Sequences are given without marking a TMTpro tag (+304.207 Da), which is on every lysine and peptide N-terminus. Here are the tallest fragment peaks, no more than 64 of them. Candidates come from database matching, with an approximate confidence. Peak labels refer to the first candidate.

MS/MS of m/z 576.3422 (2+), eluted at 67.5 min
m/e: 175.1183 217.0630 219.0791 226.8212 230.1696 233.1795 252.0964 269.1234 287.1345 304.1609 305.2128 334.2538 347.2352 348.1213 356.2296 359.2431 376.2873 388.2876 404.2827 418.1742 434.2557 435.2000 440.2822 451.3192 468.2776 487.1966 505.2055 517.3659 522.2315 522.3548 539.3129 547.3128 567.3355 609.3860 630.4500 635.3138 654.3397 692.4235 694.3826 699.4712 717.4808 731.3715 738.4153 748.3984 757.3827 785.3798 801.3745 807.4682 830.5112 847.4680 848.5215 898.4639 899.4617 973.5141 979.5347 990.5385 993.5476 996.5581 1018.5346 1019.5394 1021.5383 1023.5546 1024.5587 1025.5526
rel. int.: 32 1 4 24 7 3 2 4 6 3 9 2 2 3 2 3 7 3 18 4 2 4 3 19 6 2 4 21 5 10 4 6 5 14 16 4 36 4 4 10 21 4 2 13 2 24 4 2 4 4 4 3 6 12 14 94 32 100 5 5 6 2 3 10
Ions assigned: 175.1183 y1 +R | 304.1609 y2 +E | 435.2000 y3 +M | 522.2315 y4 +S | 635.3138 y5 +L | 748.3984 y6 +L | 404.2827 b1 +V | 517.3659 b2 +L | 630.4500 b3 +L | 717.4808 b4 +S | 848.5215 b5 +M | 287.1345 y2-NH3 | 418.1742 y3-NH3 | 505.2055 y4-NH3 | 731.3715 y6-NH3 | 699.4712 b4-H2O | 830.5112 b5-H2O | 376.2873 a1 | 567.3355 precursor-H2O++ | 348.1213 SME internal | 305.2128 cleaved tag
Best match: VLLSMER (0.99)
Modified residues: only the fixed ones | Calculated mass: 1150.6705 Da | Precursor error: -0.5 ppm | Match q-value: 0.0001 | Source protein: DNA polymerase I (polA, Q6MPP6) | Taxon: Bdellovibrio bacteriovorus | Residues the ladder does not order: none
Likely interfering peptide: YADMLAM(ox)SAK, 3+, precursor 575.64. Ions: 451.3192 y1 | 522.3548 y2 | 539.3129 b2 | 609.3860 y3 | 654.3397 b3 | 785.3798 b4 | 898.4639 b5

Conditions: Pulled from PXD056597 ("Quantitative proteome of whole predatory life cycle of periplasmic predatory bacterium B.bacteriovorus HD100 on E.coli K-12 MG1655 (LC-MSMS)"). The sample was taken from Bdellovibrio bacteriovorus HD100. The proteins underwent trypsin digestion. Analysis was carried out on Orbitrap Fusion Lumos.